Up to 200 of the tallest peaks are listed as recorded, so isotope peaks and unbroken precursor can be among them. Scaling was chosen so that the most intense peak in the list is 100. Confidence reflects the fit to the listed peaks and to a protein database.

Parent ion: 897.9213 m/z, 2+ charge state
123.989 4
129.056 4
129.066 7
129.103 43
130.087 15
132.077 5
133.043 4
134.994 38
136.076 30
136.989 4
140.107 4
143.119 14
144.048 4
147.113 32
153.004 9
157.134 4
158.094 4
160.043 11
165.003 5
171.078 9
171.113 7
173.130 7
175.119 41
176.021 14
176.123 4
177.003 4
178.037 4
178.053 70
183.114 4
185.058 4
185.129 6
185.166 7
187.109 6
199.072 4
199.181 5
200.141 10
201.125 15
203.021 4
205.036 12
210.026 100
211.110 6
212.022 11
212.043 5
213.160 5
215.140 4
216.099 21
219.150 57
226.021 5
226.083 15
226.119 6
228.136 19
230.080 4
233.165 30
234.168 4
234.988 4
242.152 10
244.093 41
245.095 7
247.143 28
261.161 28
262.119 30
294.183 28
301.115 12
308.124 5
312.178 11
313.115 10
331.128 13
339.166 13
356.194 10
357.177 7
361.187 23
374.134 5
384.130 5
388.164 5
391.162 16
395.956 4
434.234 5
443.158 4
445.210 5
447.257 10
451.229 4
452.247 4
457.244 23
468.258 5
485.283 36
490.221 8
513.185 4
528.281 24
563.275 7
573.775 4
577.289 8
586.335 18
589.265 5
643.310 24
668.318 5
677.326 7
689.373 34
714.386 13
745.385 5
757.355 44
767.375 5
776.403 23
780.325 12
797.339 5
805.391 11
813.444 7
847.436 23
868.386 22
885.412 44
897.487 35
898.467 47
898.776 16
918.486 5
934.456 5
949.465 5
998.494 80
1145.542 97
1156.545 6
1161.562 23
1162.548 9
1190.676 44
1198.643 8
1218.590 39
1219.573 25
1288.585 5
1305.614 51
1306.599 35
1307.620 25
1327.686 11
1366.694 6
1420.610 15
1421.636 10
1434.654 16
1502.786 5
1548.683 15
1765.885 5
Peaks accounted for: 147.11 is y1+ +K; 294.18 is y2+ +F; 457.24 is y3+ +Y; 528.28 is y4+ +A; 643.31 is y5+ +D; 757.36 is y6+ +N; 885.41 is y7+ +Q; 998.49 is y8+ +L; 1161.56 is y9+ +Y; 1218.59 is y10+ +G; 1305.61 is y11+ +S; 1434.65 is y12+ +E; 1548.68 is y13+ +N; 247.14 is b2+ +VF; 361.19 is b3+ +N; 490.22 is b4+ +E; 797.34 is b7+ +SGY; 129.10 is y1-H2O+; 130.09 is y1-NH3+; 868.39 is y7-NH3+; 1288.59 is y11-NH3+; 780.33 is b7-NH3+; 219.15 is a2+; 301.12 is int NDA; 308.12 is int SGY; 313.12 is int NES-H2O; 331.13 is int NES; 356.19 is int LQN; 391.16 is int FNE; 136.08 is imm(Y)
Shortlist:
* VFNESGYLQNDAYFK (prob. 0.99)
Modifications: none
Formula: C83H115N19O26
Mass error: +1.1 ppm
Matched intensity: 35%
Cleavages seen: 13 of 14
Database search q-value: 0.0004
Source protein: Signal peptidase complex subunit 2 (SPC2, Q04969)
Protein positions: 149-163
Precursor neutral mass: 1793.828 Da

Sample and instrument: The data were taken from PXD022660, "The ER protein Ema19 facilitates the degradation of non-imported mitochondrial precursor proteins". The study covers Chlamydomonas reinhardtii and Saccharomyces cerevisiae. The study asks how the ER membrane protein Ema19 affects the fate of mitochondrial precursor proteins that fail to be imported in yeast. The sample: material: cell lysate; medium: full medium with 2% glucose; extract: GFP-Trap co-immunoprecipitation, on-bead tryptic digest. Protease for the digest: trypsin. Measured on Q Exactive HF. Multiply charged fragments may be listed at their singly charged m/z, since the data were charge-deconvoluted.